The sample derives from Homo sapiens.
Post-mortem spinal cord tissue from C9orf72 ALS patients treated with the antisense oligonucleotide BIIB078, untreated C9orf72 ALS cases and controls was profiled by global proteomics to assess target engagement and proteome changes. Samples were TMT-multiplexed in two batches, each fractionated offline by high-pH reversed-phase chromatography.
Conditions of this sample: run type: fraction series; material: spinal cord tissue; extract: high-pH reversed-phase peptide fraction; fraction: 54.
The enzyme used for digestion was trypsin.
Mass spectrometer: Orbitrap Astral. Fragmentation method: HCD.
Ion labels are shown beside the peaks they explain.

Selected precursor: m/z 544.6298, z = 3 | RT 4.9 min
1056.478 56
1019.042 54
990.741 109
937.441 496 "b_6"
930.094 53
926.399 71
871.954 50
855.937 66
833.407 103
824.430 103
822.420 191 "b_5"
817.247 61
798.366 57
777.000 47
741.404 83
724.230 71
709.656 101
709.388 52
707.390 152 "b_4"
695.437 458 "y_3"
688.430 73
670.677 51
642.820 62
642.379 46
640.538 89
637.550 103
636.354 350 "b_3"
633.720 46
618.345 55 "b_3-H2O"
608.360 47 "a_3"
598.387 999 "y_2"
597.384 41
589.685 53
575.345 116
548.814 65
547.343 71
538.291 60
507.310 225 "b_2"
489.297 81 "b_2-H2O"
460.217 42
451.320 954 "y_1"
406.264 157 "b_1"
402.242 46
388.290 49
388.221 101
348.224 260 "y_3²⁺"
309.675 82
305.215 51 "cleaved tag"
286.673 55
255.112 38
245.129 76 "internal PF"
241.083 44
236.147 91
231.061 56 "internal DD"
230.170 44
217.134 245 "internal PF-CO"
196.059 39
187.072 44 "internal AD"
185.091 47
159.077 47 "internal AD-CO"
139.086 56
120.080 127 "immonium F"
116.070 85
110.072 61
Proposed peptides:
1) [+304.2071]-TTEADDPFK[+304.2071], probability 99%
Modifications: a TMTpro tag on the N-terminus and a TMTpro tag on K9
Chemical formula: C60[13C]14H116N12[15N]4O24
Share of listed intensity explained: 64%
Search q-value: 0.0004
From protein: SPARC-related modular calcium-binding protein 1 (SMOC1, Q9H4F8)
Observed mass: 1630.868 Da
Order not shown by the fragments: none